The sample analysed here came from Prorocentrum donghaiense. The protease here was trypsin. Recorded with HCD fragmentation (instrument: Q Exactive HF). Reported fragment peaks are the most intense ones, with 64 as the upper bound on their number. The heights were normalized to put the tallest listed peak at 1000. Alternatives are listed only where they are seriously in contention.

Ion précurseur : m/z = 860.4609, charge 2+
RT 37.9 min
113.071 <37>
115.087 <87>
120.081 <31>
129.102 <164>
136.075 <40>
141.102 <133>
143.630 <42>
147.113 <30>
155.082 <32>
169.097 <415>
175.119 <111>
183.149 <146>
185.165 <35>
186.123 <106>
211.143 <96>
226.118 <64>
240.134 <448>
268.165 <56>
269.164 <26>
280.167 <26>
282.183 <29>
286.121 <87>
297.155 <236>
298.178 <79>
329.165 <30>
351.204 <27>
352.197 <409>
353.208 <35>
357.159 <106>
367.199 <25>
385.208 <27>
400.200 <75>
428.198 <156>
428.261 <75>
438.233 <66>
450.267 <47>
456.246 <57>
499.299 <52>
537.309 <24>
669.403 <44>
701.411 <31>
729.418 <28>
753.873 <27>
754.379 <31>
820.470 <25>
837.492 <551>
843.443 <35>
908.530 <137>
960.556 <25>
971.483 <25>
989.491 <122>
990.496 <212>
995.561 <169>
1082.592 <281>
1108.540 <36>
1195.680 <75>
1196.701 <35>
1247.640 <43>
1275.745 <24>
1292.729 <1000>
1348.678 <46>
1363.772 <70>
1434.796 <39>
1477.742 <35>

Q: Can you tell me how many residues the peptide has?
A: Number of residues: 19.

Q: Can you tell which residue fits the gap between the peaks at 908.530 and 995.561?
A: For a gap of 87.031, the match is serine (S), with residue mass 87.032.

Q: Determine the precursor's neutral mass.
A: (m/z − 1.00728) × 2 = 1718.907 Da.

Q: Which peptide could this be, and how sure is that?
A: GMPAAPLSSAPAGLAGPVR
Est. probability: 99%
Lower-ranked matches: n/a

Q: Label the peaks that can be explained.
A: 1292.73 y(14), 837.49 y(9), 240.13 int(PAA), 169.10 int(PA), 1082.59 y(12), 297.16 int(APAG), 995.56 y(11), 428.20 b(5), 183.15 int(PL-CO), 908.53 y(10), 141.10 int(PA-CO), 175.12 y(1), 357.16 b(4), 211.14 int(PL), 286.12 b(3), 298.18 int(PLS), 400.20 a(5), 1195.68 y(13), 428.26 y(4), 1363.77 y(15), 226.12 int(PAG), 456.25 int(PLSSA), 499.30 y(5), 450.27 int(PAAPL), 669.40 y(7), 1434.80 y(16), 1108.54 b(13), 155.08 int(GP), 329.17 a(4), 282.18 int(APL), 385.21 int(PLSS), 280.17 int(PLS-H2O), 820.47 y(9)-NH3

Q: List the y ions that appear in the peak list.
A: y1, y4, y5, y7, y9, y10, y11, y12, y13, y14, y15 and y16.